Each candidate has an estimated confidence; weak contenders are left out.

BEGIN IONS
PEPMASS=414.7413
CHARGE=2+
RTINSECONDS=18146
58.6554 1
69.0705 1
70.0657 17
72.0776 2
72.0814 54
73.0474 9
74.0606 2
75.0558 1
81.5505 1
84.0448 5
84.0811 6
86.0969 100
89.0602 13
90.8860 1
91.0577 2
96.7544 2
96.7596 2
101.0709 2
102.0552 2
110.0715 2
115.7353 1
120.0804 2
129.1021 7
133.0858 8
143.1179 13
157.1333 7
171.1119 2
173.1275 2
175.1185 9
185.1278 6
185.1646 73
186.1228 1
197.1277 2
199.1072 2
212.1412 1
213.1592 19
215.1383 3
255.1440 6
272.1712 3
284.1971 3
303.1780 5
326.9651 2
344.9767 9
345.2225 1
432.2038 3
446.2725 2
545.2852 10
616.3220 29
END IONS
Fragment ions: 70.0657 (Imm-P); 72.0814 (Imm-V); 86.0969 (Imm-L/I); 157.1333 (int(IA-CO)); 175.1185 (y1); 185.1278 (int(IA)); 185.1646 (a2); 213.1592 (b2); 255.1440 (y2-NH3); 272.1712 (y2); 284.1971 (b3); 432.2038 (y3); 545.2852 (y4); 616.3220 (y5)
Candidate sequences: {"VIALC(+57.02)PR": "firm"}
Formula: C36H65N11O9S | Share of listed intensity explained: 74% | Backbone bonds with an ion: 5 of 6 | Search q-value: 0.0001 | Observed mass: 827.468 Da | Residues whose order the peaks leave open: V1-I2

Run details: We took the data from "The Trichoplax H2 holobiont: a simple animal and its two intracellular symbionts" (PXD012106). The sample was obtained from Trichoplax sp. H2. Experimental condition: material: whole animals. Digestion: trypsin. Spectra were acquired by HCD fragmentation; the instrument was Q Exactive.